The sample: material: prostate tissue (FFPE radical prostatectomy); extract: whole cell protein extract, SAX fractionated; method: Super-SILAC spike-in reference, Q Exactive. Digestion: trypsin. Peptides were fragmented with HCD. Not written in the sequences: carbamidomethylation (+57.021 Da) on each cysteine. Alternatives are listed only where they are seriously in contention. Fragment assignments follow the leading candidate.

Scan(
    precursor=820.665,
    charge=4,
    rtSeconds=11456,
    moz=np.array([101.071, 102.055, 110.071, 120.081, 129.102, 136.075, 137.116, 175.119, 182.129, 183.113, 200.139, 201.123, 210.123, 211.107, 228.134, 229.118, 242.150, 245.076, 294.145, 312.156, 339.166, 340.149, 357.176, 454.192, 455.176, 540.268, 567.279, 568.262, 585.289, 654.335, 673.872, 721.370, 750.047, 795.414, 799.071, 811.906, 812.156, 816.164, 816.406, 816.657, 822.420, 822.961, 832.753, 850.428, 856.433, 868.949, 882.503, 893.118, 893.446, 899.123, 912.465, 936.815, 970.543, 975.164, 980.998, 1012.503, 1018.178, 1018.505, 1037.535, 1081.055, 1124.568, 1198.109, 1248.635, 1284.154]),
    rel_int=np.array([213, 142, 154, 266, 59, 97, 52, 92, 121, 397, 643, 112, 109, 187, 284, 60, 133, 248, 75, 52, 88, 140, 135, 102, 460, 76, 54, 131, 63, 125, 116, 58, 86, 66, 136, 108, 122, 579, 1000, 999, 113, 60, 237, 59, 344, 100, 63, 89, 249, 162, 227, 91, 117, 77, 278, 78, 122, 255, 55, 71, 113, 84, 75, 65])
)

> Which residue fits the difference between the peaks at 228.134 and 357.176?
Here the gap is 129.042, a match for glutamate (E) with its residue mass of 129.043.

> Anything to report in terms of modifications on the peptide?
No, none to report.

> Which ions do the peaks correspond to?
101.071 (a1+), 102.055 (imm(E)), 110.071 (imm(H)), 120.081 (imm(F)), 175.119 (y1+), 183.113 (SI-H2O internal), 200.139 (a2+), 201.123 (SI internal), 210.123 (b2-H2O+), 211.107 (b2-NH3+), 228.134 (b2+), 229.118 (VE internal), 242.150 (LQ internal), 245.076 (ED internal), 339.166 (b3-H2O+), 340.149 (b3-NH3+), 357.176 (b3+), 454.192 (b4-H2O+), 455.176 (b4-NH3+), 567.279 (b5-H2O+), 568.262 (b5-NH3+), 585.289 (b5+), 654.335 (y17+++), 673.872 (y12++), 750.047 (y20+++), 795.414 (y14++), 799.071 (y21+++), 816.164 (p-H2O++++), 816.406 (p-NH3++++), 816.657 (p-NH3++++ iso1), 832.753 (y22+++), 856.433 (y23+++), 868.949 (y15++), 899.123 (y24+++), 912.465 (y16++), 936.815 (y25+++), 975.164 (y26+++), 980.998 (y17++), 1018.178 (y27+++), 1018.505 (y27+++ iso1), 1037.535 (y18++), 1081.055 (y19++), 1124.568 (y20++), 1198.109 (y21++), 1248.635 (y22++), 1284.154 (y23++)

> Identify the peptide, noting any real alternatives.
* QVEDLQATFSSIHSFQDLSSSILAQSRER	confident

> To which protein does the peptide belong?
Perilipin-3 (PLIN3, O60664), residues 365 to 393.

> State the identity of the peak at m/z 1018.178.
m/z 1018.178: y27+++, the last 27 residues (EDLQATFSSIHSFQDLSSSILAQSRER), charge 3+.

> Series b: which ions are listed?
b2, b3 and b5.

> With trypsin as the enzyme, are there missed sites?
Number missed: 1, directly after R27.